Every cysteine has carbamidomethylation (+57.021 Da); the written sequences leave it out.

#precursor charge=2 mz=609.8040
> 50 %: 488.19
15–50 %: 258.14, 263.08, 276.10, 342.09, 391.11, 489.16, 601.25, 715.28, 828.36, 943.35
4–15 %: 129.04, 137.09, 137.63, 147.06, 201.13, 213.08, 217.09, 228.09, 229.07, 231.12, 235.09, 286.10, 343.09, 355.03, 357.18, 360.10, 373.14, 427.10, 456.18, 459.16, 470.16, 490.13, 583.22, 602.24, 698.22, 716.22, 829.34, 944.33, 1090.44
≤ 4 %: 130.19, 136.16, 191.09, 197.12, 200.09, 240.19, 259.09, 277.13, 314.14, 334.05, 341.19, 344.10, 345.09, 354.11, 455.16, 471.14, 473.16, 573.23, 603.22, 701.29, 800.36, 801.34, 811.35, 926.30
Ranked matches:
- GAFDLNLPDEK	0.99
Mods: none
Calculated monoisotopic mass: 1217.5928 Da
Precursor error: +0.5 ppm
Explained intensity: 52%
Bond coverage: 4 of 10
Source protein: RNAse R (Tery_1511, Q115M8)
Residues: 417-427
Taxon: Trichodesmium erythraeum
Measured neutral mass: 1217.593 Da
Order taken from the database: G1-A2, F3-L5, N6-L7, P8-E10
Annotation: y1 = 147.06, b3-H2O or y2-H2O = 258.14, y2 or b3 = 276.10, b4 or y3 = 391.11, y4-H2O = 470.16, y4 = 488.19, y4 isotope = 489.16, y5-H2O = 583.22, y6-NH3 = 698.22, y6 = 715.28, y6 isotope = 716.22, a8 = 800.36, y7 or b8 = 828.36, b9 or y8 = 943.35, y9 = 1090.44

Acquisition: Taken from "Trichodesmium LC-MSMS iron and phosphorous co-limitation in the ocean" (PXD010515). Species sampled: Trichodesmium erythraeum IMS101. The sample was digested using trypsin. MS instrument: Orbitrap Fusion. The fragment scans are low resolution (about ±0.5 m/z).